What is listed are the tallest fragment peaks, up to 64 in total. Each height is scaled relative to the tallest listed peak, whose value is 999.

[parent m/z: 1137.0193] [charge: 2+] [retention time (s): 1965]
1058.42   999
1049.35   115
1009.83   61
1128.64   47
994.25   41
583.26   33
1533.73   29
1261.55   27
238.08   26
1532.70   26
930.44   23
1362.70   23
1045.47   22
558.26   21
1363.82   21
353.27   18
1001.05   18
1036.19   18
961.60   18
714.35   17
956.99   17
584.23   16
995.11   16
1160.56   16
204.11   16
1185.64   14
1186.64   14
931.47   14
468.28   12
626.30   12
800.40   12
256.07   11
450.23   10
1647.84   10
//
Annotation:
ion	m/z
y2	204.11
y5	558.26
y6	714.35
y8	930.44
y9	1045.47
y11	1261.55
y12	1362.70
y14	1532.70
y18^2	1009.83
y19^2	1058.42
b3	256.07
b6	626.30
b3-H2O	238.08
y19-H2O^2 or y19-NH3^2	1049.35
y8 13C	931.47
y12 13C	1363.82
y14 13C	1533.73
Best candidate: GTPPWSDGLTTDDSERPQEGK - high, 99%
Explained intensity: 82%
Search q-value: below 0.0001
Source protein: Rab-like protein 6 (Rabl6, Q5U3K5)
Location: 525-545

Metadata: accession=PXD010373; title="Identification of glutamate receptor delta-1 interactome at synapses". The sample originates from Mus musculus. Experimental condition: strain: Swiss; material: brain synaptic membrane fraction; time: postnatal day 15; extract: immunoprecipitation, on-bead tryptic digest. Proteins were digested with trypsin. Instrument: Orbitrap Fusion Lumos (fragmentation by HCD). MS2 resolution: low (0.5 m/z tolerance).